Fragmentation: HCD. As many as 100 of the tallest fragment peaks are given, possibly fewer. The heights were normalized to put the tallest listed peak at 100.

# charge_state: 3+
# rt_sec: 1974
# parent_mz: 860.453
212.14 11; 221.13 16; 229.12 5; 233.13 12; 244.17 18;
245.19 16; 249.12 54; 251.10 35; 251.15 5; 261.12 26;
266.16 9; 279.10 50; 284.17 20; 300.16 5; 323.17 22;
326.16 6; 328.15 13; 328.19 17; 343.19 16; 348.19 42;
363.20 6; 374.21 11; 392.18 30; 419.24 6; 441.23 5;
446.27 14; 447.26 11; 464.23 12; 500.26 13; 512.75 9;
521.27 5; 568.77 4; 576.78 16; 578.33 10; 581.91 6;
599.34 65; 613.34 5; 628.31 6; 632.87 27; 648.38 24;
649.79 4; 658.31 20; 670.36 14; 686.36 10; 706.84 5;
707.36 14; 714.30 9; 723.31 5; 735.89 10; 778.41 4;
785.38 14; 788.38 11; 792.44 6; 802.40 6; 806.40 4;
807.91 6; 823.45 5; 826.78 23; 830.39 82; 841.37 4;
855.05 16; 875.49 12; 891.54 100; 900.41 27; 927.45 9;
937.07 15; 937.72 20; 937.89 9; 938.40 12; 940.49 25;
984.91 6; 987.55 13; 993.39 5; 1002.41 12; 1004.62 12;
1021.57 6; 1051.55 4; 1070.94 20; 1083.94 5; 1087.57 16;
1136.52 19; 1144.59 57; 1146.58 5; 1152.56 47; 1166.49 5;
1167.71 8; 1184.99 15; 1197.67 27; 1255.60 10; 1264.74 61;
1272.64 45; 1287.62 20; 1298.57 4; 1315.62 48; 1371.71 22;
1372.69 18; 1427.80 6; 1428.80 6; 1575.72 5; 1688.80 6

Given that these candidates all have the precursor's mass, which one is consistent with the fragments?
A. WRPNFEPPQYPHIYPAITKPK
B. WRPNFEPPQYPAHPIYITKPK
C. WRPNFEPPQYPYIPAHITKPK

Which one? C, WRPNFEPPQYPYIPAHITKPK.

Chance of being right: 99%
Ions assigned: 244.17 [y2 +PK], 891.54 [y8], 446.27 [y8++], 1004.62 [y9 +I], 1264.74 [y11 +PY], 632.87 [y11++], 1427.80 [y12 +Y], 875.49 [y15++ +PPQ], 343.19 [b2 +WR], 830.39 [b6], 927.45 [b7 +P], 464.23 [b7++], 512.75 [b8++ +P], 1152.56 [b9 +Q], 576.78 [b9++], 1315.62 [b10 +Y], 658.31 [b10++], 706.84 [b11++ +P], 788.38 [b12++ +Y], 326.16 [b2-NH3], 802.40 [a6], 323.17 [int PPQ], 374.21 [int PYI], 419.24 [int IPAH], 648.38 [int PAHITK]